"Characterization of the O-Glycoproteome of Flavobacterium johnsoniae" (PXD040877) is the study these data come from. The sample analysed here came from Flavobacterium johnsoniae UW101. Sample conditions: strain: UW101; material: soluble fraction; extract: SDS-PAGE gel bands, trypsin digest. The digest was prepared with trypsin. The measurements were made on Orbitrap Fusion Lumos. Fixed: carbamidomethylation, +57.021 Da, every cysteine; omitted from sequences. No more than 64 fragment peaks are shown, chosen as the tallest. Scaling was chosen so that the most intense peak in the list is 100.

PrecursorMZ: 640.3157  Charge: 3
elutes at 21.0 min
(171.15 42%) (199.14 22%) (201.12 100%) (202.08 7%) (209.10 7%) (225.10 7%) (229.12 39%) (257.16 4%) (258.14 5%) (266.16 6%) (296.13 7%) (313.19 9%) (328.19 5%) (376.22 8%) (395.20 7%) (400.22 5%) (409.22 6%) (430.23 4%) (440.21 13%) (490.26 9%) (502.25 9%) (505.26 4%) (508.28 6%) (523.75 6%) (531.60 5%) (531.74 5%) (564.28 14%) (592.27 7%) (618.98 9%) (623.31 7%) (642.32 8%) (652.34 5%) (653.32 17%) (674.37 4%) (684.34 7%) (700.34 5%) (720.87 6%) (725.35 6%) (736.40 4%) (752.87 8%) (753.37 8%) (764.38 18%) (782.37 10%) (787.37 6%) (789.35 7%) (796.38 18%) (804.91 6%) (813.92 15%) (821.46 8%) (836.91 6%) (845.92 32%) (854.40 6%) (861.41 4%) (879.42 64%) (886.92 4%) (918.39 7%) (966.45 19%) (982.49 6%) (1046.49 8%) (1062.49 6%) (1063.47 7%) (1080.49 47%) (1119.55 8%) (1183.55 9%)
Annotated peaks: a_2 = 201.12, b_2 = 229.12, y_2-18 = 257.16, y_2-17 = 258.14, SHA internal = 296.13, b_3 = 328.19, y_3 = 376.22, HKE internal = 395.20, SHAI internal = 409.22, y_4 = 505.26, IHKE internal = 508.28, y_8(2+) = 523.75, y_14(3+) = 564.28, y_9(2+) = 592.27, p-64(3+) = 618.98, b_6 = 623.31, y_5 = 642.32, y_11-64(2+) = 652.34, y_11(2+) = 684.34, y_12-64(2+) = 720.87, y_6-64 = 725.35, b_7 = 736.40, y_12(2+) = 752.87, y_12(2+) iso1 = 753.37, y_13-64(2+) = 764.38, y_13-18(2+) = 787.37, y_6 = 789.35, y_13(2+) = 796.38, y_14-64(2+) = 813.92, y_14-18(2+) = 836.91, y_14(2+) = 845.92, y_7-64 = 854.40, b_15(2+) = 886.92, y_7 = 918.39, y_8-64 = 982.49, y_8 = 1046.49, y_9-64 = 1119.55, y_9 = 1183.55
Sequence: DIVSHAIHKEM[Oxidation]HETQK
Posterior probability: 99%
Runners-up: none
Theoretical neutral mass: 1917.9367 Da; Precursor mass error: -5.9 ppm; Intensity explained: 56%; Precursor neutral mass: 1917.925 Da
Probably mixed in: VVNSPEYGSQAK (2+), giving b_2 = 199.14, b_3 = 313.19, b_4 = 400.22, y_5 = 490.26, y_6 = 653.32, y_7 = 782.37, y_8 = 879.42, y_9 = 966.45, y_10 = 1080.49